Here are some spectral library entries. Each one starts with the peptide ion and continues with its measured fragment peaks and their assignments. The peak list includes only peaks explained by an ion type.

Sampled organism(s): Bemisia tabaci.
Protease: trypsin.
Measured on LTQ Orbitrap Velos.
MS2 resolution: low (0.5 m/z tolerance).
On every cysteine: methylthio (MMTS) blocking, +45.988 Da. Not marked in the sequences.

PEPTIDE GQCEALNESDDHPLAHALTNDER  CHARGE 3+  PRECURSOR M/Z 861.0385
618.95	164	y11++
687.46	218	y12++
745.18	195	y13++ or b7-NH3
802.40	136	y14++
845.75	362	y15++
910.55	299	y16++
937.35	183	y8-H2O
967.43	999	y17++
1024.02	728	y18++
1059.51	553	y19++
1123.99	264	y20++
1139.59	622	y10
1198.63	983	y21++
Conf.: 98%

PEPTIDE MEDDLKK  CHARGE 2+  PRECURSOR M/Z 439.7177
147.07	76	y1
233.14	200	a2
261.18	253	b2
376.22	144	b3
388.52	148	y3
431.01	815	prec-H2O++
491.18	119	b4
503.26	135	y4
600.27	144	y5-H2O
604.25	135	b5
618.31	999	y5
619.30	233	y5 iso1
732.28	75	b6
747.33	551	y6
748.34	196	y6 iso1
Conf.: 99%

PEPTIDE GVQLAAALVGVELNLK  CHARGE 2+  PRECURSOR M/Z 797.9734
487.38	211	y4
611.35	159	b7
616.38	365	y5
715.42	368	y6
724.43	599	b8
772.45	999	y7
773.54	196	y7 iso1
788.71	389	prec-H2O++
823.52	795	b9
871.49	358	y8
880.39	330	b10
979.53	429	b11
984.51	177	y9
1055.53	161	y10
1108.53	355	b12
Conf.: 90%